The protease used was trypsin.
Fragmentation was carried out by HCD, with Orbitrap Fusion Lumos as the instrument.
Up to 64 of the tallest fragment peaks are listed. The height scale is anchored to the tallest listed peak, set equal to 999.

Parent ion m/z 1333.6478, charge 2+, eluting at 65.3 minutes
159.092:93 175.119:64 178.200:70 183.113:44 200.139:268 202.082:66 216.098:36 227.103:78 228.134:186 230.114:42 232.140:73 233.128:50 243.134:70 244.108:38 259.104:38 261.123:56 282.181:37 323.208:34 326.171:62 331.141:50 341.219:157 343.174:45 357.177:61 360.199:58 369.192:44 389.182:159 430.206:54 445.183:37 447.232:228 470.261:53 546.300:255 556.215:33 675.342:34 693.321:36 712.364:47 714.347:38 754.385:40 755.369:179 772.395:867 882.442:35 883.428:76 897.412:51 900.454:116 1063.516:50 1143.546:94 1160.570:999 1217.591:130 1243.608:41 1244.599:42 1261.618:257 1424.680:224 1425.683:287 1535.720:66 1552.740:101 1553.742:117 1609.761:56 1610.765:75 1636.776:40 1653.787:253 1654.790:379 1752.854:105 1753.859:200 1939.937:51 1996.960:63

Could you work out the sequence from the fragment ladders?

For the precursor at m/z 1333.6478 in charge state 2+, the neutral mass is 2665.281 Da.

From the C-terminus, the y series, with water plus one proton (19.018) as its origin:
y1 175.119: +156.101 = R
y2 232.140: +57.021 = G
y3 360.199: +128.059 = Q
y4 447.232: +87.033 = S
y5 546.300: +99.068 = V
y6 675.342: +129.042 = E
y7 772.395: +97.053 = P
y8 900.454: +128.059 = Q
y9 1063.516: +163.062 = Y
y10 1160.570: +97.054 = P
y11 1261.618: +101.048 = T
y12 1424.680: +163.062 = Y
y13 1552.740: +128.060 = Q
y14 1653.787: +101.047 = T
y15 1752.854: +99.067 = V
What is left from the last y ion to MH+: 913.43 = a stretch of undetermined residues

b series, reading in from the N-terminus, initial value a proton (1.007):
b2 228.134: +227.127 = possibly A + R, or L/I + N, or Q + V
b3 341.219: +113.085 = L/I
b4 470.261: +129.042 = E

Given the precursor mass, the b ion at 470.261 and the y ion at 1752.854 break bonds that are 444.18 apart: a stretch of undetermined residues

Partial sequence: <227.127>LE<444.18>VTQYTPYQPEVSQGR. Each L may be isoleucine.

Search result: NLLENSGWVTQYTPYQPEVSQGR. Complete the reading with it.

The gap of 227.127 is NL, calculated 227.127.
The gap of 444.18 is NSGW, calculated 444.176.
Its calculated mass is 2665.277 Da, and the precursor gives 2665.281.

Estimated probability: 99%
Fragment matches:
immonium W 159.09
y1 175.12
a2 200.14
int. NS 202.08
int. SQ 216.10
int. PE 227.10
b2 228.13
int. TQ 230.11
y2 232.14
int. PY-CO 233.13
int. LE 243.13
int. GW 244.11
int. NSG 259.10
int. PY 261.12
b3-H2O 323.21
int. PEV 326.17
int. SGW 331.14
b3 341.22
y3-NH3 343.17
int. LEN 357.18
y3 360.20
int. PYQ 389.18
y4-NH3 430.21
int. NSGW 445.18
y4 447.23
b4 470.26
y5 546.30
y6 675.34
int. PYQPEV 714.35
y7-H2O 754.39
y7-NH3 755.37
y7 772.40
y8-H2O 882.44
y8-NH3 883.43
b8-NH3 897.41
y8 900.45
y9 1063.52
y10-NH3 1143.55
y10 1160.57
y11-H2O 1243.61
y11-NH3 1244.60
y11 1261.62
y12 1424.68
y12 iso1 1425.68
y13-NH3 1535.72
y13 1552.74
y13 iso1 1553.74
y14 1653.79
y14 iso1 1654.79
y15 1752.85
y15 iso1 1753.86